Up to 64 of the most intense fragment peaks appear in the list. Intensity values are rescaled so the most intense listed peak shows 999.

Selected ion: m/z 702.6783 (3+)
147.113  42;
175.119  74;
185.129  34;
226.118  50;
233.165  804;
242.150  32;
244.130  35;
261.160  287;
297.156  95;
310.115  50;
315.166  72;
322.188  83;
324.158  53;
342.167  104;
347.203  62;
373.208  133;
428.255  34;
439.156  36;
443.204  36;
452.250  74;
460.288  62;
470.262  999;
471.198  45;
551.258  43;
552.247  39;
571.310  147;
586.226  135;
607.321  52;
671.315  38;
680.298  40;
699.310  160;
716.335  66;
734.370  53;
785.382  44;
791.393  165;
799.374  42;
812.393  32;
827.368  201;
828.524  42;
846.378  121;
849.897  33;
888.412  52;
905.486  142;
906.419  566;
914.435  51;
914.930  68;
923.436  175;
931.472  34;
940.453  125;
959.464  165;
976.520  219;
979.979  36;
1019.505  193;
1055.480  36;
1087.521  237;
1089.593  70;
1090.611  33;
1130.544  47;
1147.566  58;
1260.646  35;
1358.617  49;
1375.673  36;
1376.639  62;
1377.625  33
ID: FLFEGHDIQIDGYTPPEK
ID confidence: 99%
Alternatives: none found
Modifications: none
Elemental formula: C98H140N22O30
Matched intensity: 67%
Taxon: Photorhabdus laumondii
Residues the ladder does not order: G5-H6, P16-E17
Matched peaks:
147.113  42 y1+;
175.119  74 none;
185.129  34 none;
226.118  50 none;
233.165  804 a2+;
242.150  32 internal IQ;
244.130  35 none;
261.160  287 b2+;
297.156  95 none;
310.115  50 internal GHD;
315.166  72 none;
322.188  83 none;
324.158  53 internal PPE;
342.167  104 none;
347.203  62 none;
373.208  133 y3+;
428.255  34 none;
439.156  36 internal EGHD;
443.204  36 none;
452.250  74 y4-H2O+;
460.288  62 none;
470.262  999 y4+;
471.198  45 internal FEGH;
551.258  43 none;
552.247  39 none;
571.310  147 y5+;
586.226  135 none;
607.321  52 none;
671.315  38 none;
680.298  40 none;
699.310  160 none;
716.335  66 none;
734.370  53 y6+;
785.382  44 y14++;
791.393  165 y7+;
799.374  42 none;
812.393  32 none;
827.368  201 none;
828.524  42 none;
846.378  121 b7+;
849.897  33 y15++;
888.412  52 y8-H2O+;
905.486  142 none;
906.419  566 y8+;
914.435  51 y16-H2O++;
914.930  68 y16-NH3++;
923.436  175 y16++;
931.472  34 a8+;
940.453  125 none;
959.464  165 b8+;
976.520  219 none;
979.979  36 y17++;
1019.505  193 y9+;
1055.480  36 none;
1087.521  237 b9+;
1089.593  70 none;
1090.611  33 none;
1130.544  47 y10-NH3+;
1147.566  58 y10+;
1260.646  35 y11+;
1358.617  49 none;
1375.673  36 y12+;
1376.639  62 none;
1377.625  33 none

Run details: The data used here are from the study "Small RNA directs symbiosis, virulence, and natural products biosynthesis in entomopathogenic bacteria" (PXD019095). The sample derives from Photorhabdus laumondii. Peptides were generated by digestion with trypsin. Tandem mass spectra were obtained on Q Exactive.